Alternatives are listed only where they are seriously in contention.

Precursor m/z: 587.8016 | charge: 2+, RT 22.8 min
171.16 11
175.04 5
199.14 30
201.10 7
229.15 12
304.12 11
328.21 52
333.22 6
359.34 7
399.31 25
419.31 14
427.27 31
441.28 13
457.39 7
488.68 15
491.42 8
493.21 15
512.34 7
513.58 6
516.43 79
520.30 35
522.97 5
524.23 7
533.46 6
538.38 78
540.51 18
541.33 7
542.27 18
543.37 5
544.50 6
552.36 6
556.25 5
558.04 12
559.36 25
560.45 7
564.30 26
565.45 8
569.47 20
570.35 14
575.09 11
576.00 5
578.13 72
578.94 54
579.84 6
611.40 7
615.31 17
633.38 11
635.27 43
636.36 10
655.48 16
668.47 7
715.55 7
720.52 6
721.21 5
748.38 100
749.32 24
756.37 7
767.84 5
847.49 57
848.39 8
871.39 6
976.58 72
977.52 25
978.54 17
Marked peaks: {"175.04": "y1+ +R", "304.12": "y2+ +E", "419.31": "y3+ +D", "520.30": "y4+ +T", "633.38": "y5+ +I", "748.38": "y6+ +D", "847.49": "y7+ +V", "976.58": "y8+ +E", "488.68": "y8++", "538.38": "y9++ +V", "199.14": "b2+ +VV", "328.21": "b3+ +E", "427.27": "b4+ +V", "542.27": "b5+ +D", "655.48": "b6+ +I", "756.37": "b7+ +T", "871.39": "b8+ +D", "615.31": "y5-H2O+", "524.23": "b5-H2O+", "171.16": "a2+", "399.31": "a4+", "543.37": "b5+ 13C", "749.32": "y6+ 13C", "848.39": "y7+ 13C", "977.52": "y8+ 13C"}
Potential peptides: {"VVEVDITDER": 0.99}
PTMs: none
Share of listed intensity explained: 54%
Bonds covered: 9 of 9
Source protein: Uncharacterized protein (Tb04.2L9.800, Q581S8)
Position in protein: 936-945
Taxon: Trypanosoma brucei
Precursor neutral mass: 1173.589 Da
Residues the ladder does not order: none

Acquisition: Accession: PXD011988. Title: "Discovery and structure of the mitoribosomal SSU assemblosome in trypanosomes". Sample species: Trypanosoma brucei brucei TREU927. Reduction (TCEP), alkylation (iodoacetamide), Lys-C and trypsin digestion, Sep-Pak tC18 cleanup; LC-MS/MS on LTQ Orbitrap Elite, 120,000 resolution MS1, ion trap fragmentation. Experimental condition: strain: TREU927; material: affinity-purified mitoribosomal small subunit assembly intermediate. The digesting enzyme was trypsin. The instrument used was LTQ Orbitrap Elite. The fragment scans are low resolution (about ±0.5 m/z).